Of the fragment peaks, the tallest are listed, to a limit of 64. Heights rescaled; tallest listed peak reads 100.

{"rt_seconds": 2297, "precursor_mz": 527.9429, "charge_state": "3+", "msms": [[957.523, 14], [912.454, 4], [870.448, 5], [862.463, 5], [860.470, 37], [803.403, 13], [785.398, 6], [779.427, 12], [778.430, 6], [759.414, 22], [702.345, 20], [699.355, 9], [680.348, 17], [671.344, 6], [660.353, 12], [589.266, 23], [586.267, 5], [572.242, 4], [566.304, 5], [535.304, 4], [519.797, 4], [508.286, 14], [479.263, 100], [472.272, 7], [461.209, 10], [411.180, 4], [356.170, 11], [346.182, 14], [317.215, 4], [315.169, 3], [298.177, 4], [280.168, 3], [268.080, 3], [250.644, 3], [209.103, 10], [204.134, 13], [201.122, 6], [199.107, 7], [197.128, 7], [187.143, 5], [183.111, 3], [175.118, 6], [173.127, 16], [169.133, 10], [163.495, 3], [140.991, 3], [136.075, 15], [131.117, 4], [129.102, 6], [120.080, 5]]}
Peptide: AHFPINVTLQDGNR, 99%
Modifications: none
Calculated mass: 1580.8059 Da
Backbone bonds with an ion: 10 of 13
Source protein: Large ribosomal subunit protein uL6 (rpl-9, Q95Y90)
Measured neutral mass: 1580.807 Da
Specificity: one end was not made by the enzyme
Order not shown by the fragments: A1-H2, P4-I5, G12-N13
Ion assignments:
589.266 y5
702.345 y6
680.348 b6
346.182 y3
803.403 y7
356.170 b3
461.209 y4
209.103 b2
175.118 y1
120.080 immonium F
862.463 b8-H2O
566.304 b5
572.242 y5-NH3

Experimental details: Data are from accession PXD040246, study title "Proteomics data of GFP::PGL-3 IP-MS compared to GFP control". Organism of origin: Caenorhabditis elegans. Conditions of this sample: material: embryos; treatment: heat stress (26 °C); extract: GFP-Trap immunoprecipitation. The enzyme used for digestion was trypsin. These are HCD spectra acquired on Orbitrap Exploris 480.